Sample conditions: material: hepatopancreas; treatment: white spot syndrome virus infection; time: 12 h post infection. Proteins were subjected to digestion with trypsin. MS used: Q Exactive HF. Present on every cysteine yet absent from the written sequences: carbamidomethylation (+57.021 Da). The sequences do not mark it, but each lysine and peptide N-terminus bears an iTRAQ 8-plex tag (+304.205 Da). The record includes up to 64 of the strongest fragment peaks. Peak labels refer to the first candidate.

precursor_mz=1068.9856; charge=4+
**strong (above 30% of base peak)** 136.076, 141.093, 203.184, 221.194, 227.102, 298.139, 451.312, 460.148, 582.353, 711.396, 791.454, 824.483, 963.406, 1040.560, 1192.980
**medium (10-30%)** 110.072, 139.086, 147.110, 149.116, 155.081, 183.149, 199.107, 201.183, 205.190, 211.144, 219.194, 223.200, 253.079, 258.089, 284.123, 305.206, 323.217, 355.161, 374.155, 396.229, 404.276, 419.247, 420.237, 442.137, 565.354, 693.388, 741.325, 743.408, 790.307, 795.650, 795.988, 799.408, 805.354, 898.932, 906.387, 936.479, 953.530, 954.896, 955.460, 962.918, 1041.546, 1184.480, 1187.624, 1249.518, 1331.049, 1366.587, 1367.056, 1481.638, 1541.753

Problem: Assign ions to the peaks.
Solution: 451.312 = y1 +K | 582.353 = y2 +M | 711.396 = y3 +E | 824.483 = y4 +I | 953.530 = y5 +E | 1040.560 = y6 +S | 1187.624 = y7 +F | 1541.753 = y11 | 419.247 = b1 +N | 799.408 = b4 +WGH | 936.479 = b5 +H | 1481.638 = b9 | 741.325 = b9^2+ | 805.354 = b11^2+ +GA | 906.387 = b13^2+ +SD | 963.406 = b14^2+ +N | 1192.980 = b18^2+ | 795.650 = b18^3+ | 1249.518 = b19^2+ +I | 1331.049 = b20^2+ +Y | 1366.587 = b21^2+ +A | 693.388 = y3-H2O | 954.896 = b14-NH3^2+ | 1184.480 = b18-NH3^2+ | 155.081 = internal GP | 199.107 = internal PE-CO | 227.102 = internal PE | 258.089 = internal PC | 284.123 = internal GPE | 298.139 = internal PEA | 355.161 = internal AGPE | 460.148 = internal PCSD | 110.072 = Imm-H | 136.076 = Imm-Y | 795.988 = b18^3+ 13C

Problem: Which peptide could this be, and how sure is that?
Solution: NWGHHWN(+0.98)EN(+0.98)GASDNPCSDIYAGPEAFSEIEMK, 0.90